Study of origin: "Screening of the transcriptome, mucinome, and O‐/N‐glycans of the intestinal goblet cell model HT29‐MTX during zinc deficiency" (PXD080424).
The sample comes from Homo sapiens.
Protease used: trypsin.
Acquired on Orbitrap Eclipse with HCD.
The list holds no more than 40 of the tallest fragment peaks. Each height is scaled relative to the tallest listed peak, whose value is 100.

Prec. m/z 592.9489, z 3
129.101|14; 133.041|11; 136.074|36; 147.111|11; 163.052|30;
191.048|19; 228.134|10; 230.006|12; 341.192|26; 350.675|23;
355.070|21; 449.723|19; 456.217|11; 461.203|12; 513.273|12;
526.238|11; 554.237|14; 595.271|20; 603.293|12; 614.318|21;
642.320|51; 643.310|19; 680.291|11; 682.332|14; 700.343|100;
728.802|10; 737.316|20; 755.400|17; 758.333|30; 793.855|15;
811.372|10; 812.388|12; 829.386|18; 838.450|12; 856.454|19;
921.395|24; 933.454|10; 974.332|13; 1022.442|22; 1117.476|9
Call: LRENELTYYC[Carbamidomethyl]C[Carbamidomethyl]KK
Certainty: 90%
Explained intensity: 37%; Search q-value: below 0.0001; Source protein: CD59 glycoprotein (CD59, P13987); Location: 79-91; Precursor neutral mass: 1775.825 Da; Order not shown by the fragments: L1-N4, C10-K12
Fragment ions: 147.111 [y1], 595.271 [y4], 758.333 [y5], 921.395 [y6], 461.203 [y6(2+)], 1022.442 [y7], 513.273 [b4], 642.320 [b5], 755.400 [b6], 856.454 [b7], 129.101 [y1-H2O], 838.450 [b7-H2O], 133.041 [immonium C(cam)], 136.074 [immonium Y]